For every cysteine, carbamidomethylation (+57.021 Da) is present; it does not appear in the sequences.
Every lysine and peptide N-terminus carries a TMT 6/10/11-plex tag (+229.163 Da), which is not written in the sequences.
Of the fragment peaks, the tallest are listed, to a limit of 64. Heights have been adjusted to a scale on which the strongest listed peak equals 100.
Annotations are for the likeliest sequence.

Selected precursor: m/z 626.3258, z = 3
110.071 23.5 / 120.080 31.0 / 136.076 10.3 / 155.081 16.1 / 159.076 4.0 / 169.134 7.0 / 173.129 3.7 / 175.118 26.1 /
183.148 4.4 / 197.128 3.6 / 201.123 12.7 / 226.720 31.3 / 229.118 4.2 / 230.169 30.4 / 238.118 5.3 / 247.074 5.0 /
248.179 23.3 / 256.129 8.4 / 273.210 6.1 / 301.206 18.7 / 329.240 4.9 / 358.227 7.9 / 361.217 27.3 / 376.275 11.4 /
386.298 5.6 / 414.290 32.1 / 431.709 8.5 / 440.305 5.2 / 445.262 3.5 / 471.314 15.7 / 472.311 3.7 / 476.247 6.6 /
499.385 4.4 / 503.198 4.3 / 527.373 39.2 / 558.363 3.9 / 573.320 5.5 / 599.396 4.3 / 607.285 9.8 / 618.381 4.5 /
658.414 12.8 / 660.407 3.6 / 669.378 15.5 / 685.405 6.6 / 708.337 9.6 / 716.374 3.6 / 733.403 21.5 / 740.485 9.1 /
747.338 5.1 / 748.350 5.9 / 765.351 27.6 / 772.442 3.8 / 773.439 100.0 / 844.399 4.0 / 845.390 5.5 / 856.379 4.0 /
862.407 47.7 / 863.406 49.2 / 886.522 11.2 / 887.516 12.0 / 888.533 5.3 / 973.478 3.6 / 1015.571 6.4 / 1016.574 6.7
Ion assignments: 175.12: y1 +R, 361.22: y3 +SV, 476.25: y4 +D, 607.29: y5 +M, 708.34: y6 +T, 765.35: y7 +G, 862.41: y8 +P, 431.71: y8²⁺, 301.21: b1 +A, 414.29: b2 +I, 527.37: b3 +L, 658.41: b4 +M, 773.44: b5 +D, 886.52: b6 +L, 1015.57: b7 +E, 747.34: y7-H2O, 844.40: y8-H2O, 845.39: y8-NH3, 273.21: a1, 386.30: a2, 499.39: a3, 155.08: int(PG), 159.08: int(GT), 201.12: int(DL-CO), 229.12: int(DL), 238.12: int(PGT-H2O), 247.07: int(MD), 256.13: int(PGT), 230.17: tag ion, 863.41: y8 M+1, 887.52: b6 M+1, 888.53: b6 M+2, 1016.57: b7 M+1
Peptide candidates:
* AILMDLEPGTMDSVR (confidence 0.99)
Precursor error: -4.3 ppm
Protein match: Tubulin beta-6 chain (TUBB6, P29514)
Position in protein: 63-77
Measured neutral mass: 1875.956 Da
Residues whose order the peaks leave open: S13-V14

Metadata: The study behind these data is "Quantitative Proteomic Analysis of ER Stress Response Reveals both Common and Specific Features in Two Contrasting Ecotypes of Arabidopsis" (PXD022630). The sample material stems from Arabidopsis thaliana. Digested with trypsin. For these measurements the instrument was Q Exactive and fragmentation was done by HCD.